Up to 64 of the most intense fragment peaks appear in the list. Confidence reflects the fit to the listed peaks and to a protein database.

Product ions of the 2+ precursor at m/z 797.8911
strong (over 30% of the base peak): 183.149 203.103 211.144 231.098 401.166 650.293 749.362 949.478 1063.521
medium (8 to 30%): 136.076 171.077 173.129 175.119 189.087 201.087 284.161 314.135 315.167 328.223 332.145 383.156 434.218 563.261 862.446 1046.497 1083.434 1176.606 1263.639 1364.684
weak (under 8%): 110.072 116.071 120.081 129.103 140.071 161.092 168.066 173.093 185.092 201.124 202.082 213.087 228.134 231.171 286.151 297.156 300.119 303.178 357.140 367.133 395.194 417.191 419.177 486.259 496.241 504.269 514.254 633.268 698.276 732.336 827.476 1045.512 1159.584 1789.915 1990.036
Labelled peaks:
* 1063.521 = y9
* 231.098 = b2
* 749.362 = y6
* 650.293 = y5
* 203.103 = a2
* 949.478 = y8
* 401.166 = b4-H2O
* 862.446 = y7
* 175.119 = y1
* 1263.639 = y11
* 1176.606 = y10
* 434.218 = y3
* 1364.684 = y12
* 1046.497 = y9-NH3
* 332.145 = b3
* 314.135 = b3-H2O
* 171.077 = TS-H2O internal
* 563.261 = y4
* 315.167 = SIN internal
* 189.087 = TS internal
* 173.129 = SI-CO internal
* 303.178 = y2
* 213.087 = b2-H2O
* 419.177 = b4
* 514.254 = b5-H2O
* 286.151 = y2-NH3
* 201.124 = SI internal
* 417.191 = y3-NH3
* 297.156 = SIN-H2O internal
* 1159.584 = y10-NH3
* 228.134 = IN internal
* 1045.512 = y9-H2O
* 202.082 = NS internal
* 732.336 = y6-NH3
* 633.268 = y5-NH3
* 161.092 = TS-CO internal
Top hit: TETSINSIVSEMQR
Assignment confidence: confident
Calculated monoisotopic mass: 1593.7668 Da
Error: +0.5 ppm
Backbone bonds with an ion: 12 of 13
Precursor neutral mass: 1593.768 Da
Order taken from the database: T1-E2

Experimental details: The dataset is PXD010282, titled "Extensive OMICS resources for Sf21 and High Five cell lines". The study covers Spodoptera frugiperda and Trichoplusia ni. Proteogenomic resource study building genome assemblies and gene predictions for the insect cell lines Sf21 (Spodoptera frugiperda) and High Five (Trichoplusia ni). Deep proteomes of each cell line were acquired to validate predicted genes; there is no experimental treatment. The sample: strain: Sf21; material: cells; extract: tryptic peptides, high pH reversed-phase prefractionated; method: MaxQuant Andromeda peak list, HCD FTMS. Proteolytic enzyme: trypsin. Peaks come from MaxQuant's processed lists, in which most multiply charged fragments are given as 1+.